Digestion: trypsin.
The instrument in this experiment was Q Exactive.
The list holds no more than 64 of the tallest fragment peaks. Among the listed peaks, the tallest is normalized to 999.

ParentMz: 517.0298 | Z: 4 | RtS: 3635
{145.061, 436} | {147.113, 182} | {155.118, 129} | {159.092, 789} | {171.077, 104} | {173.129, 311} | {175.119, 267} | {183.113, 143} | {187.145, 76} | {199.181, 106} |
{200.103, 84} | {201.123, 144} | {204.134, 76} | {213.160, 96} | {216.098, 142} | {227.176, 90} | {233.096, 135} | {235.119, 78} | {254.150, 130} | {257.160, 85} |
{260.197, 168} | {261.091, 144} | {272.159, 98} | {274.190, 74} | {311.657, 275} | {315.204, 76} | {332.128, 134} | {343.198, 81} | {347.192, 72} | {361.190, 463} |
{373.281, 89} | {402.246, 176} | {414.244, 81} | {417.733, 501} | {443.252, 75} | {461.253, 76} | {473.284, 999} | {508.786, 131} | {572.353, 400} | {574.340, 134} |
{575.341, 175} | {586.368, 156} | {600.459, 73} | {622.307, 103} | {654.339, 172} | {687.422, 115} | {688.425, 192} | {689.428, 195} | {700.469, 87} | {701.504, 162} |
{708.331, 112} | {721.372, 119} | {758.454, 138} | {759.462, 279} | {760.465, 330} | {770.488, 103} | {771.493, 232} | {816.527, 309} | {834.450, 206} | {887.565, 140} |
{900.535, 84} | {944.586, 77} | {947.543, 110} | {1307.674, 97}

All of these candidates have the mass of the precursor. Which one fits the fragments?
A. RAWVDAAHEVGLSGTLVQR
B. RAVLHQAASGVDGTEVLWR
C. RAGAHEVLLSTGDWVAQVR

C = RAGAHEVLLSTGDWVAQVR. Matching b and y ions: 2 for A, 1 for B and 14 for C.

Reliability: high
Fragment assignments:
| m/z | ion |
|---|---|
| 175.119 | y1 +R |
| 274.190 | y2 +V |
| 402.246 | y3 +Q |
| 473.284 | y4 +A |
| 572.353 | y5 +V |
| 622.307 | b6 |
| 311.657 | b6²⁺ |
| 721.372 | b7 +V |
| 361.190 | b7²⁺ |
| 834.450 | b8 +L |
| 417.733 | b8²⁺ |
| 947.543 | b9 +L |
| 1307.674 | b13 |
| 654.339 | b13²⁺ |
| 257.160 | y2-NH3 |
| 508.786 | b10-H2O²⁺ |
| 173.129 | internal LS-CO |
| 183.113 | internal LS-H2O |
| 199.181 | internal LL-CO |
| 200.103 | internal AQ |
| 201.123 | internal LS |
| 213.160 | internal VL |
| 227.176 | internal LL |
| 159.092 | imm W |